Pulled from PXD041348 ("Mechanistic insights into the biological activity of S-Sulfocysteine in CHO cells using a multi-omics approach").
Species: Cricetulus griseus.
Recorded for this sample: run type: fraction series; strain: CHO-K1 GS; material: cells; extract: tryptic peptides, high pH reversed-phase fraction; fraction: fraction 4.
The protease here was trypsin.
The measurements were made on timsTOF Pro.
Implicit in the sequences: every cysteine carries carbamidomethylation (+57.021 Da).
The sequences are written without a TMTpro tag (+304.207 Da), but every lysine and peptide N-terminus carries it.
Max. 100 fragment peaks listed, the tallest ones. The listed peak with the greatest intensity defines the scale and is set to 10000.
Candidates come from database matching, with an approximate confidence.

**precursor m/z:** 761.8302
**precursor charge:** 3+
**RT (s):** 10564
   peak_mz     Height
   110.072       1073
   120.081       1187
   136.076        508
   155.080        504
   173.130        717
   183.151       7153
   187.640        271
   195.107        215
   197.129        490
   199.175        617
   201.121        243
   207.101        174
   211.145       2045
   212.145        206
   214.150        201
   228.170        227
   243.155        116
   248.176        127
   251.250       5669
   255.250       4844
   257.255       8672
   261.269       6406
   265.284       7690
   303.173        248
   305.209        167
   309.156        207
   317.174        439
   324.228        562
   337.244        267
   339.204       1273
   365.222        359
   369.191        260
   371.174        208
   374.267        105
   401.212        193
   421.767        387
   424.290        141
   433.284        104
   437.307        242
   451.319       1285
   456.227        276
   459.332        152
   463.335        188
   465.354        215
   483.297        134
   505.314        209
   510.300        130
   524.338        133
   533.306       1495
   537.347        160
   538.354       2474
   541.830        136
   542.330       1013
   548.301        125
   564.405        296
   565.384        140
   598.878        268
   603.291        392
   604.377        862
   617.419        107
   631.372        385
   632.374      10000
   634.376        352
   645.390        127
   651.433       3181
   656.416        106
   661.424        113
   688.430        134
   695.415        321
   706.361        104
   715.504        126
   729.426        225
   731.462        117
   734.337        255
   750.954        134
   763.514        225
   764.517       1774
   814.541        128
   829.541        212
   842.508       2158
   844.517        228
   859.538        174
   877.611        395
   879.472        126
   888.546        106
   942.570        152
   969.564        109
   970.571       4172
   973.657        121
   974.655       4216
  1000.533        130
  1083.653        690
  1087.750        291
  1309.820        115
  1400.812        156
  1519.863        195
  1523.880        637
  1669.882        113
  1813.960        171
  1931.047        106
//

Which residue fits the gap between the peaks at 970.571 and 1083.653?
A gap of 113.082 fits leucine or isoleucine (L/I), residue mass 113.084.

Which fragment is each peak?
451.319 [y_1] | 538.354 [y_2] | 651.433 [y_3] | 764.517 [y_4] | 974.655 [y_6] | 533.306 [b_2] | 632.374 [b_3] | 729.426 [b_4] | 842.508 [b_5] | 970.571 [b_6] | 1083.653 [b_7] | 1309.820 [b_9] | 374.267 [a_1] | 505.314 [a_2] | 604.377 [a_3] | 942.570 [a_6] | 324.228 [int ILP] | 339.204 [int PLQ]

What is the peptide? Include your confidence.
PMVPLQIILPLIISK
Reliability: confident

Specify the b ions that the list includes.
b2, b3, b4, b5, b6, b7 and b9.

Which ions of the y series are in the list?
y1, y2, y3, y4 and y6.

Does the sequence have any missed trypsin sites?
None present.